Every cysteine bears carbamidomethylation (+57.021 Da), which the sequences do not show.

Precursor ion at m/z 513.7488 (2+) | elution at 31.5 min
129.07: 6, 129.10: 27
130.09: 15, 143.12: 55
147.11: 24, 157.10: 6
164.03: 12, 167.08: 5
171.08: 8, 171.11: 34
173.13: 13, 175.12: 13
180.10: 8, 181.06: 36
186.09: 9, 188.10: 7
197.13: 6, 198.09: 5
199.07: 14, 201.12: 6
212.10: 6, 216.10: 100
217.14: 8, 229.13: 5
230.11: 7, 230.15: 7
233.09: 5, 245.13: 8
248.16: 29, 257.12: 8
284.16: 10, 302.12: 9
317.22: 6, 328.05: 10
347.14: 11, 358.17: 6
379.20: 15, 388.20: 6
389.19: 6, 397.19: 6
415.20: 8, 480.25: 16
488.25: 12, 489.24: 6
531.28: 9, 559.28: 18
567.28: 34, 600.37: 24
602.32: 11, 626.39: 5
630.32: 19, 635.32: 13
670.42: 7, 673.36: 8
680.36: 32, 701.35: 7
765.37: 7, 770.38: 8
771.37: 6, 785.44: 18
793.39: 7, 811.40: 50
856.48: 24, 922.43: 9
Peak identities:
147.11 y1+
248.16 y2+
379.20 y3+
480.25 y4+
567.28 y5+
680.36 y6+
811.40 y7+
216.10 b2+
347.14 b3+
129.10 y1-H2O+
130.09 y1-NH3+
230.15 y2-H2O+
793.39 y7-H2O+
922.43 y8-NH3+
198.09 b2-H2O+
199.07 b2-NH3+
188.10 a2+
173.13 int. LS-CO
201.12 int. LS
217.14 int. ML-CO
233.09 int. TM
245.13 int. ML
Leading candidate: SQMLSTMTK [high, 99%]
Elemental formula: C41H75N11O15S2
Theoretical neutral mass: 1025.4886 Da
Intensity explained: 47%
Protein: U3 small nucleolar RNA-associated protein 25 homolog (Utp25, Q8BTT6)
Protein's organism: Mus musculus
Order not shown by the fragments: S1-Q2
Likely also present: RTETAAASLTQQMK (3+, m/z 512.60): b5+ 559.28, b6+ 630.32, y5+ 635.32, b7+ 701.35

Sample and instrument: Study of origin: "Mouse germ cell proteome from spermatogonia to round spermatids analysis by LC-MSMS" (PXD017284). This sample is of Mus musculus origin. Sample details: material: male germ cells; fraction: fraction 3. Digestion: trypsin. Fragment spectra were generated by HCD and measured on Q Exactive HF.